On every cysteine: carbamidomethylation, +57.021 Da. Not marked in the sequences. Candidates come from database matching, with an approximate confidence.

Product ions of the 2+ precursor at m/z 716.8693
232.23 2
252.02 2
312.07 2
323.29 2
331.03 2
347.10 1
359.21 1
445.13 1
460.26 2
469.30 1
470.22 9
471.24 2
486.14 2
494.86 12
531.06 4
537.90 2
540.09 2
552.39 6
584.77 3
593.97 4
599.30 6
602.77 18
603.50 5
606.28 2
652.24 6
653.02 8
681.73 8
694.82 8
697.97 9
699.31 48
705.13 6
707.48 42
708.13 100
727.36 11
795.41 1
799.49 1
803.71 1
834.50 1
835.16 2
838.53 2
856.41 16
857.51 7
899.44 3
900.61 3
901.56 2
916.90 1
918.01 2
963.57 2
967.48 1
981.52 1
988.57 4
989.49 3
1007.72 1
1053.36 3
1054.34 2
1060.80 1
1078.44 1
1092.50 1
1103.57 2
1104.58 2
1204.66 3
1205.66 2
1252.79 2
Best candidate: EVTDK(+4)EQEFAAR(+6) (confidence 99%)
Mass error: +0.1 ppm
From protein: Band 4.1-like protein 3 (EPB41L3, Q9Y2J2)
Observed mass: 1431.724 Da
Fragment assignments: prec-H2O++ = 708.13, y10++ = 602.77, y7 = 856.41, y8++ = 494.86, y6 = 727.36, y4 = 470.22, y7 isotope = 857.51, y11++ = 652.24, y5 = 599.30, y9++ = 552.39, y8 = 988.57, y10 = 1204.66, y8 isotope = 989.49, y10 isotope = 1205.66, y4 isotope = 471.24, y7-H2O = 838.53

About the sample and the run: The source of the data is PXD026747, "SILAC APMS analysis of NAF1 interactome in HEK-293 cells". Sample source (organism): Homo sapiens. Experimental condition: strain: Flp-In T-REx 293; material: cells; time: 3 h induction. The sample was digested using trypsin. The mass spectrometer was LTQ Orbitrap Elite. Fragment masses are of low resolution, good to about 0.5 m/z.